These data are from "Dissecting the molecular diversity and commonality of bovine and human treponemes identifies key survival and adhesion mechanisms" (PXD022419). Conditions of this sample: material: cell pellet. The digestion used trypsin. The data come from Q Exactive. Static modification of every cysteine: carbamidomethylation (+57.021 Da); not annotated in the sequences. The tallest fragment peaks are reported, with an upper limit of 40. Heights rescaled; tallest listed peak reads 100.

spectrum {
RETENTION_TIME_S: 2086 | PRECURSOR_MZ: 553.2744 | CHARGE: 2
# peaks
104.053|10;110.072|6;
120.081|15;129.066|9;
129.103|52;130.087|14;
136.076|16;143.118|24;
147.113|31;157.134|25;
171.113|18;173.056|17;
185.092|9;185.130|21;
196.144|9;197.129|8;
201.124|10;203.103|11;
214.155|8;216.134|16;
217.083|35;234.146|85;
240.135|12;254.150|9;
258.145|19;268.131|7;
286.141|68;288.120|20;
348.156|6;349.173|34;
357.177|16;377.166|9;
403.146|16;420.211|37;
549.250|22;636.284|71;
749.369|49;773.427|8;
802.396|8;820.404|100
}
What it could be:
* DGIALSEADSK - firm, 99%
PTMs: none
Precursor error: +3.9 ppm
Share of listed intensity explained: 85%
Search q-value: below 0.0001
Observed mass: 1104.534 Da
Ions assigned:
* 129.10 = y1-H2O
* 130.09 = y1-NH3
* 143.12 = internal-GI-CO
* 147.11 = y1
* 157.13 = internal-IA-CO
* 171.11 = internal-GI
* 173.06 = b2
* 185.13 = internal-IA
* 201.12 = internal-LS
* 216.13 = y2-H2O
* 217.08 = internal-SE
* 234.15 = y2
* 258.15 = a3
* 268.13 = b3-H2O
* 286.14 = b3
* 288.12 = internal-SEA
* 349.17 = y3
* 357.18 = b4
* 403.15 = internal-SEAD
* 420.21 = y4
* 549.25 = y5
* 636.28 = y6
* 749.37 = y7
* 802.40 = y8-H2O
* 820.40 = y8